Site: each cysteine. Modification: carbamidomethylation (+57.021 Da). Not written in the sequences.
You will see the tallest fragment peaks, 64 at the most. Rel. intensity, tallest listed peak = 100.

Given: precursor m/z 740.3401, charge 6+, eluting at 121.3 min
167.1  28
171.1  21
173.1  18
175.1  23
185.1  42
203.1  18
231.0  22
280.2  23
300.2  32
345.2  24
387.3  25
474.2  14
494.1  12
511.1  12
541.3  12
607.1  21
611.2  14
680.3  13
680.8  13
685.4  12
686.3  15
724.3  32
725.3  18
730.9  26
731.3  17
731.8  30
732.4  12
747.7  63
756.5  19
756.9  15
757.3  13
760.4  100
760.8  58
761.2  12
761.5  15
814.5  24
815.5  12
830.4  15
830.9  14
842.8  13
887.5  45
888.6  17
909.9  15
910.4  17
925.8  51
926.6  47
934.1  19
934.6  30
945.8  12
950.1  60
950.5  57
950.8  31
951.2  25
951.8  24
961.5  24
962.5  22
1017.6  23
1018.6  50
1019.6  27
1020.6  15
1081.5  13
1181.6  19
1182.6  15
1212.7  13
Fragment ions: 175.1 [y1+], 474.2 [y4+], 611.2 [y5+], 724.3 [y6+], 887.5 [y7+], 1081.5 [y9+], 541.3 [y9++], 1212.7 [y10+], 680.3 [y11++], 730.9 [y12++], 231.0 [b2+], 747.7 [b13++], 511.1 [b5-H2O+], 203.1 [a2+], 173.1 [y3++ or b3++], 345.2 [y3+ or b3+], 725.3 [y6+ iso1], 888.6 [y7+ iso1]
Candidates, best first:
1) DDNPSLPPFERPEAEAM(+15.99)CTSFKENPTTFMGHYLHEVAR [probable]
Mods: oxidation on M17
Elemental formula: C193H286N52O63S3
Calculated monoisotopic mass: 4435.9936 Da
Backbone bonds with an ion: 11 of 37
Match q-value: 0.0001
Protein's organism: Mus musculus

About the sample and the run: Organism(s): Mus musculus. Proteins were subjected to digestion with trypsin. Fragment tolerance: 0.5 m/z.